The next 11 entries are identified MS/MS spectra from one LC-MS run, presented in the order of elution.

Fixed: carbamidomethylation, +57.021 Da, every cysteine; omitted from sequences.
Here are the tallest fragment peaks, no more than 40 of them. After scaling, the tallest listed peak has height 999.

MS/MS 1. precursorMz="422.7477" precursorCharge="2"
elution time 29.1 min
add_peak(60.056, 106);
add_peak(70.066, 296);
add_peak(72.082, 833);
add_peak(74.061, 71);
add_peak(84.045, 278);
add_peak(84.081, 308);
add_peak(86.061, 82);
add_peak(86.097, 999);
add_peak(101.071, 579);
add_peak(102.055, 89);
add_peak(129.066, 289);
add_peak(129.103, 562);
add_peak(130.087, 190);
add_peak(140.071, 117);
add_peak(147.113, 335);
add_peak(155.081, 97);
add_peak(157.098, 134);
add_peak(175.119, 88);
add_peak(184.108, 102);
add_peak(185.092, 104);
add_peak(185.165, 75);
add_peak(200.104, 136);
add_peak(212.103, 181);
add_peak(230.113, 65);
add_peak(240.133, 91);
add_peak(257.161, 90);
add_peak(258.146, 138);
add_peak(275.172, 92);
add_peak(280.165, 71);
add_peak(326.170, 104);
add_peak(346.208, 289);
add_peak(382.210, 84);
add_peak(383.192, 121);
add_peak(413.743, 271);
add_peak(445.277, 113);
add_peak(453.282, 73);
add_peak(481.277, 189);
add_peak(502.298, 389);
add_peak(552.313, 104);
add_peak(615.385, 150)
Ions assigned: 147.113 is y1 +K, 275.172 is y2 +Q, 346.208 is y3 +A, 445.277 is y4 +V, 502.298 is y5 +G, 615.385 is y6 +L, 230.113 is b2 +QT, 129.103 is y1-H2O, 130.087 is y1-NH3, 257.161 is y2-H2O, 258.146 is y2-NH3, 212.103 is b2-H2O, 326.170 is b3-NH3, 382.210 is b4-H2O, 383.192 is b4-NH3, 481.277 is b5-H2O, 552.313 is b6-H2O, 101.071 is a1, 413.743 is prec-H2O(2+), 157.098 is int. GV, 200.104 is int. AQ, 72.082 is imm. V, 74.061 is imm. T, 84.045 is imm. Q-NH3, 84.081 is imm. K-NH3, 86.097 is imm. L/I
Candidate: QTLGVAQK
Probability correct: 99%
Modifications: none; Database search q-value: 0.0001; Precursor neutral mass: 843.481 Da; Order taken from the database: Q1-T2

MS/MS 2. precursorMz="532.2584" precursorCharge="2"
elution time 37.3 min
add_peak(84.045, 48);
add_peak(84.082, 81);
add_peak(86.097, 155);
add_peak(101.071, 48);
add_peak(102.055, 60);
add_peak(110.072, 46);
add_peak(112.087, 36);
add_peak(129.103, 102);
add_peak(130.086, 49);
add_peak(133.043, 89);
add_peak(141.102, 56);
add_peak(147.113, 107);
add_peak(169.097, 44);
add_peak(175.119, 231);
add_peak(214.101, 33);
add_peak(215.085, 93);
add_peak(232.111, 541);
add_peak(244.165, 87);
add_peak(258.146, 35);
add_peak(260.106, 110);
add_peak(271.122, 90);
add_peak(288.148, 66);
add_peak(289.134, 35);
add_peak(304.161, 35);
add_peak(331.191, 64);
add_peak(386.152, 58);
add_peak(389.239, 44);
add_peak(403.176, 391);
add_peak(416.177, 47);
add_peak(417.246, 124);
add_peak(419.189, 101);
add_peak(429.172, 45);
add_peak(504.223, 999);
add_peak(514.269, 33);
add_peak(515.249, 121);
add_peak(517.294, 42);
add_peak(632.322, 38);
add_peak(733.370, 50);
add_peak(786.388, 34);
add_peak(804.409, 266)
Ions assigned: 147.113 is y1 +K, 389.239 is y3 +LE, 517.294 is y4 +Q, 632.322 is y5 +D, 733.370 is y6 +T, 804.409 is y7 +A, 260.106 is b2 +CV, 129.103 is y1-H2O, 130.086 is y1-NH3, 258.146 is y2-H2O, 786.388 is y7-H2O, 133.043 is a1, 232.111 is a2, 416.177 is int. ATDQ, 84.045 is imm. E-H2O, 84.082 is imm. K-NH3, 86.097 is imm. L/I, 101.071 is imm. Q, 102.055 is imm. E
Candidate: CVATDQLEK
Probability correct: 99%
Modifications: only the fixed ones; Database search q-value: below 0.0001; Precursor neutral mass: 1062.502 Da; Order taken from the database: C1-V2, L7-E8

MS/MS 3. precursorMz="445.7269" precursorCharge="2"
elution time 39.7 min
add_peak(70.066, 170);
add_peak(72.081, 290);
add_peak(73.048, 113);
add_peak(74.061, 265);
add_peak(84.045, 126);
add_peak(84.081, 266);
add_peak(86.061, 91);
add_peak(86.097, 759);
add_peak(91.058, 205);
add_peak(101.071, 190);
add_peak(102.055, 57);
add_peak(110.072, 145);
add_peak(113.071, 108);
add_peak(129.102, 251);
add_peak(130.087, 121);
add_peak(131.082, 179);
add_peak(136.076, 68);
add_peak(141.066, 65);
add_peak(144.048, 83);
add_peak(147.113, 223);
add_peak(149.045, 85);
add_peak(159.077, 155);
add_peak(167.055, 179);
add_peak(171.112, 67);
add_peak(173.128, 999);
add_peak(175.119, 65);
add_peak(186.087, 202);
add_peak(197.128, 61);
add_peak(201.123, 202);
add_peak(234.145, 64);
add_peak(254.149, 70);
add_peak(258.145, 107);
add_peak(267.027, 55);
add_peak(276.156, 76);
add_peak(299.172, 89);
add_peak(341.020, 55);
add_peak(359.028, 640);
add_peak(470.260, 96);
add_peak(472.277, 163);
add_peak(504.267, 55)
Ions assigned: 147.113 is y1 +K, 276.156 is y2 +E, 504.267 is y4 +EV, 258.145 is b2 +KE, 129.102 is y1-H2O, 130.087 is y1-NH3, 72.081 is imm. V, 84.045 is imm. E-H2O, 84.081 is imm. K-NH3, 102.055 is imm. E
Candidate: KEEEVEK
Probability correct: 85%
Runners-up: another sequence or form (15%)
Modifications: none; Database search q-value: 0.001; Precursor neutral mass: 889.439 Da; Order taken from the database: K1-E2, E4-V5

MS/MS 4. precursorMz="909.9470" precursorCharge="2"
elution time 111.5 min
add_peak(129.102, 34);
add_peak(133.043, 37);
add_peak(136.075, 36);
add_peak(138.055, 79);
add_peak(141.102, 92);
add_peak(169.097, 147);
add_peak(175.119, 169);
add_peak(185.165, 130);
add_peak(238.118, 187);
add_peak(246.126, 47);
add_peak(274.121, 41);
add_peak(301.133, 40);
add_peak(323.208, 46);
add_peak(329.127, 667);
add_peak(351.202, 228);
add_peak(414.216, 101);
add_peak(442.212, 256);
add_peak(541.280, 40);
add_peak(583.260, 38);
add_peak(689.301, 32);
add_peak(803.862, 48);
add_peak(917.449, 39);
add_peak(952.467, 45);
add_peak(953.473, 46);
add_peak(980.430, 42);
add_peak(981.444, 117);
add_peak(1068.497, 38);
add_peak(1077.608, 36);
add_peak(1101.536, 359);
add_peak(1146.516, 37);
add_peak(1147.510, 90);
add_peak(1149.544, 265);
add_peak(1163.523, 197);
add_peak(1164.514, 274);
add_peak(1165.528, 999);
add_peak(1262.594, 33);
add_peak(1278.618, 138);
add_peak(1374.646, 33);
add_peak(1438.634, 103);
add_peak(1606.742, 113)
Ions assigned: 175.119 is y1 +R, 981.444 is y8, 1068.497 is y9 +S, 1165.528 is y10 +P, 583.260 is y10(2+), 1278.618 is y11 +L, 1438.634 is y12 +C, 1606.742 is y14 +PA, 803.862 is y14(2+), 541.280 is b5, 917.449 is y8-CH4SO, 1101.536 is y10-CH4SO, 1147.510 is y10-H2O, 1374.646 is y12-CH4SO, 185.165 is a2, 329.127 is int. PAC, 442.212 is int. IPAC, 133.043 is imm. C(cam), 136.075 is imm. Y
Candidate: VIPACLPSPNYM(+15.99)VADR
Probability correct: 90%
Modifications: oxidation on M12; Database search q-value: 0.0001; Precursor neutral mass: 1817.879 Da; Order taken from the database: V1-I2, P3-A4, P9-D15

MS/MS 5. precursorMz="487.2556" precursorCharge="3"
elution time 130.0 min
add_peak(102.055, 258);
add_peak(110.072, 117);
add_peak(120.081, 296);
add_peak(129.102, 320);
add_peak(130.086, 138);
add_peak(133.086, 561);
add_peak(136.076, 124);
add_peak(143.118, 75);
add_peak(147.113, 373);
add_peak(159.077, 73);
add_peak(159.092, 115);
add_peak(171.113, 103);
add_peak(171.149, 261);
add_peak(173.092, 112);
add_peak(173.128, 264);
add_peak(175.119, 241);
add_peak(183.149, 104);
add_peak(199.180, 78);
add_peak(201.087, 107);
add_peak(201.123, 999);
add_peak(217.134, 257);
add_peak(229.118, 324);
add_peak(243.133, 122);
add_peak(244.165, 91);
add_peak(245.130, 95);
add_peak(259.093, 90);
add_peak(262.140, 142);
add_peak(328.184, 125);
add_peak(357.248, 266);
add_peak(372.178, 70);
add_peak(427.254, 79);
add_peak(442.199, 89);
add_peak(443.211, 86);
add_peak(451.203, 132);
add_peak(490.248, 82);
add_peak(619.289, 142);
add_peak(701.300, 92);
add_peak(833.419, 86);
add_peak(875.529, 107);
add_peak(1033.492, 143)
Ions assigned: 147.113 is y1 +K, 262.140 is y2 +D, 490.248 is y4 +DL, 619.289 is y5 +E, 833.419 is y7 +TL, 1033.492 is y9 +AE, 229.118 is b2 +DI, 328.184 is b3 +V, 427.254 is b4 +V, 129.102 is y1-H2O, 130.086 is y1-NH3, 201.123 is a2, 102.055 is imm. E
Candidate: DIVVAETLEDLDK
Probability correct: 99%
Modifications: none; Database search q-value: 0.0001; Precursor neutral mass: 1458.745 Da; Order taken from the database: D1-I2, A5-E6, T7-L8, D10-L11

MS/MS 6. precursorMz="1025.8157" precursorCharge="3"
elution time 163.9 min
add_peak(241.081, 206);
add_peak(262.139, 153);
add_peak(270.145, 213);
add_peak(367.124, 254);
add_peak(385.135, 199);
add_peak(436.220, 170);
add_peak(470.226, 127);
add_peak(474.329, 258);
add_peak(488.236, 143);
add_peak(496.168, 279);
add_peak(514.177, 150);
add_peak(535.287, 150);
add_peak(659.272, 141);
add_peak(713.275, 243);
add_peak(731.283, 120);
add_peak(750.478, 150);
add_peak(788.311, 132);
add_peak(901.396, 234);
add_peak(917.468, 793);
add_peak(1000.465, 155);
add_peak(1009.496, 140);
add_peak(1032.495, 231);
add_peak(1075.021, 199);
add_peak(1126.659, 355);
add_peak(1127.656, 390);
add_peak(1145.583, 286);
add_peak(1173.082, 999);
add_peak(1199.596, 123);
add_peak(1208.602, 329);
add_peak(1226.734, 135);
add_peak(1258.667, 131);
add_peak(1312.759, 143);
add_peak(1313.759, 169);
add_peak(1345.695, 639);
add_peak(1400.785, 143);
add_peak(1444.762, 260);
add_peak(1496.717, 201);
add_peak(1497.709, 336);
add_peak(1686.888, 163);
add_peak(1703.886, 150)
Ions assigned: 262.139 is y2 +DK, 917.468 is y8, 1032.495 is y9 +D, 1145.583 is y10 +I, 1258.667 is y11 +I, 1345.695 is y12 +S, 1444.762 is y13 +V, 1686.888 is y15 +EL, 1009.496 is y18(2+) +SED, 1075.021 is y19(2+) +M, 1173.082 is y21(2+) +PV, 1208.602 is y22(2+) +A, 731.283 is b7, 1199.596 is y22-H2O(2+), 241.081 is b2-H2O, 385.135 is b4-H2O, 514.177 is b5-H2O, 713.275 is b7-H2O, 659.272 is int. PVMSED
Candidate: EEGSEQAPVMSEDELVSIIDGVLRDDDK
Probability correct: 90%
Modifications: none; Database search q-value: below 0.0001; Precursor neutral mass: 3074.425 Da; Order taken from the database: E1-Q6, P8-V9, S11-D13, E14-L15, G21-D26, D27-K28
Likely also present: SSIAELNNNIQSVSDTSSVTFQYLTLLK (3+), giving 474.329 is y4, 488.236 is b5, 750.478 is y6, 1312.759 is y11

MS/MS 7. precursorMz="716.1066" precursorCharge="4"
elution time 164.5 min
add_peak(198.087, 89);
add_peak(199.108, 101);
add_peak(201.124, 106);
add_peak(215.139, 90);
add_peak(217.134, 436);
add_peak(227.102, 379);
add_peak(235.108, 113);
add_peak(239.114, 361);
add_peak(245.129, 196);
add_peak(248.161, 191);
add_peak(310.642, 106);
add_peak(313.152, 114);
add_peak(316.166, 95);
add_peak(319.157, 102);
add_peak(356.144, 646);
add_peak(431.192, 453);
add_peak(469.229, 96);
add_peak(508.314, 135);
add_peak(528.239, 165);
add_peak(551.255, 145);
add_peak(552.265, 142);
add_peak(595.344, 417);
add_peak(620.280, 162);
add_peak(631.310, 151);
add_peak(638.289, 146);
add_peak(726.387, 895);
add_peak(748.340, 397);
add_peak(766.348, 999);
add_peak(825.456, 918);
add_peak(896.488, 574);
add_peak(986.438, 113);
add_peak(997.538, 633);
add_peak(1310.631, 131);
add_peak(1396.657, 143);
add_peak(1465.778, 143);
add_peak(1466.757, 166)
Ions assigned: 248.161 is y2 +TK, 508.314 is y4 +FL, 595.344 is y5 +S, 726.387 is y6 +M, 825.456 is y7 +V, 896.488 is y8 +A, 997.538 is y9 +T, 1465.778 is y13, 239.114 is b2 +TH, 551.255 is b5 +PSQ, 638.289 is b6 +S, 766.348 is b7 +Q, 1396.657 is b13, 620.280 is b6-H2O, 310.642 is b6-H2O(2+), 748.340 is b7-H2O, 199.108 is int. PE-CO, 201.124 is int. LS, 215.139 is int. LT, 217.134 is int. PF-CO, 227.102 is int. PE, 235.108 is int. SF, 245.129 is int. PF, 313.152 is int. PSQ, 316.166 is int. PFA, 356.144 is int. PEE, 431.192 is int. SQSQ, 469.229 is int. PEEL, 528.239 is int. PSQSQ, 631.310 is int. PFADLS
Candidate: THPSQSQPFADLSPEELTAVMSFLTK
Probability correct: 90%
Modifications: none; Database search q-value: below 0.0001; Precursor neutral mass: 2860.397 Da; Order taken from the database: T1-H2, P3-Q5, P8-S13, P14-L17, F23-L24, T25-K26

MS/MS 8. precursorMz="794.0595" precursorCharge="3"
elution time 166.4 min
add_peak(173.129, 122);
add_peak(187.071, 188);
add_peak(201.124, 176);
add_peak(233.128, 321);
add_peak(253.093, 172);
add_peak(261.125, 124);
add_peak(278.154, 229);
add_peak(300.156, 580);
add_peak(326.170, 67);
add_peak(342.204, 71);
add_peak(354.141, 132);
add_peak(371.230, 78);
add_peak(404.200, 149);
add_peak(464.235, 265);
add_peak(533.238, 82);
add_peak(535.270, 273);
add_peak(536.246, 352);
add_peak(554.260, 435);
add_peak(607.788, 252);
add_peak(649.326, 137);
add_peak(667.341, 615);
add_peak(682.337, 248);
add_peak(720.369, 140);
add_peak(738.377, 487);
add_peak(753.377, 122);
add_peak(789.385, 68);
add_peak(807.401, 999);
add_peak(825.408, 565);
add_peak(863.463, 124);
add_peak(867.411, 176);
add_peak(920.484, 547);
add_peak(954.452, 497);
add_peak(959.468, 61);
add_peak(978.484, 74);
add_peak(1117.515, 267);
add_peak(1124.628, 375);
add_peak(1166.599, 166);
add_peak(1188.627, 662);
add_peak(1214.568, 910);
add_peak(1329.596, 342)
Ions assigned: 278.154 is y2 +MK, 464.235 is y3 +W, 535.270 is y4 +A, 682.337 is y5 +F, 753.377 is y6 +A, 867.411 is y7 +N, 954.452 is y8 +S, 1117.515 is y9 +Y, 1214.568 is y10 +P, 607.788 is y10(2+), 1329.596 is y11 +D, 253.093 is b2 +DH, 354.141 is b3 +T, 554.260 is b5 +SL, 667.341 is b6 +L, 738.377 is b7 +A, 825.408 is b8 +S, 1166.599 is b11 +ILD, 261.125 is y2-NH3, 536.246 is b5-H2O, 649.326 is b6-H2O, 720.369 is b7-H2O, 807.401 is b8-H2O, 404.200 is b8-H2O(2+), 920.484 is b9-H2O, 173.129 is int. SL-CO, 201.124 is int. SL, 326.170 is int. LDP, 342.204 is int. ILD, 533.238 is int. PYSNA
Candidate: DHTSLLASILDPYSNAFAWMK
Probability correct: 99%
Modifications: none; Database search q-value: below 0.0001; Precursor neutral mass: 2379.157 Da; Order taken from the database: D1-H2, S4-L5, M20-K21

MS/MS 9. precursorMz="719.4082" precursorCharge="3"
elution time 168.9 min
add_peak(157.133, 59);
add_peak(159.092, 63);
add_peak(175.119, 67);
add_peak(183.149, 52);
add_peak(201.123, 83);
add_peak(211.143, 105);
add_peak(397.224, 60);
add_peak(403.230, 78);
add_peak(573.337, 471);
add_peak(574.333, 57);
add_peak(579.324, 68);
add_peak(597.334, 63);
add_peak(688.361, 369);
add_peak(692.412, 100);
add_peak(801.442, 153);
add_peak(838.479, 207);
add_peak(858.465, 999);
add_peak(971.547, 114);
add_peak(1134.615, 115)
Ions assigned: 175.119 is y1 +R, 403.230 is y3 +VE, 573.337 is y5 +GI, 688.361 is y6 +D, 801.442 is y7 +L, 858.465 is y8 +G, 971.547 is y9 +L, 1134.615 is y10 +Y, 157.133 is a2, 183.149 is int. LP-CO, 201.123 is int. LS, 211.143 is int. LP, 397.224 is int. PLW, 597.334 is int. PLWLS, 159.092 is imm. W
Candidate: ALPLWLSLQYLGLDGIVER
Probability correct: 90%
Modifications: none; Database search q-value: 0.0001; Precursor neutral mass: 2155.203 Da; Order taken from the database: A1-Q9, G15-I16, V17-E18

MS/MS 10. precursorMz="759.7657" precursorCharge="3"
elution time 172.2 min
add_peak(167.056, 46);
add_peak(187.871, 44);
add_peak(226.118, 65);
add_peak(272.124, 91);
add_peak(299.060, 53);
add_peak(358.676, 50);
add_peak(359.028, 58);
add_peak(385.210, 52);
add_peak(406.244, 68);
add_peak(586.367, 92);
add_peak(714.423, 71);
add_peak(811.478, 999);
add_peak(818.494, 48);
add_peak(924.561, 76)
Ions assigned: 586.367 is y5, 714.423 is y6 +Q, 811.478 is y7 +P, 406.244 is y7(2+), 924.561 is y8 +L, 272.124 is b3 +DGV, 385.210 is b4 +L, 226.118 is int. PQ
Candidate: DGVLLCQLLNNLLPQAINLR
Probability correct: 90%
Modifications: only the fixed ones; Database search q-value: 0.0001; Precursor neutral mass: 2276.275 Da; Order taken from the database: D1-V3, L5-L12, A16-R20

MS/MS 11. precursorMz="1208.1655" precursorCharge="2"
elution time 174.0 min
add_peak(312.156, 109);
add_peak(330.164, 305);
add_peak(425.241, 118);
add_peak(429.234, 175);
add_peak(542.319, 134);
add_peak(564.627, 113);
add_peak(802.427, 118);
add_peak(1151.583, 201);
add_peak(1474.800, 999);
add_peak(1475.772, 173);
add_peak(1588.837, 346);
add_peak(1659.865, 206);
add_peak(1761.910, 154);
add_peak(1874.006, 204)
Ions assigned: 802.427 is y8, 1151.583 is y11 +FMA, 1474.800 is y14 +PLI, 1588.837 is y15 +N, 1659.865 is y16 +A, 1874.006 is y18 +LT, 330.164 is b3 +LDT, 542.319 is b5 +LV, 312.156 is b3-H2O, 425.241 is b4-H2O, 429.234 is int. DTLV
Candidate: LDTLVLTANPLIFMAETALSGPK
Probability correct: 90%
Modifications: none; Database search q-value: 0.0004; Precursor neutral mass: 2414.316 Da; Order taken from the database: L1-T3, L4-V5, L6-T7, P10-I12, F13-A15, E16-K23

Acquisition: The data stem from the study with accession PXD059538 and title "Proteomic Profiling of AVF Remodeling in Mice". Species of origin: Mus musculus. Sample conditions: material: inferior vena cava tissue; time: postoperative day 7. The proteins had been digested by trypsin. MS used: Q Exactive HF.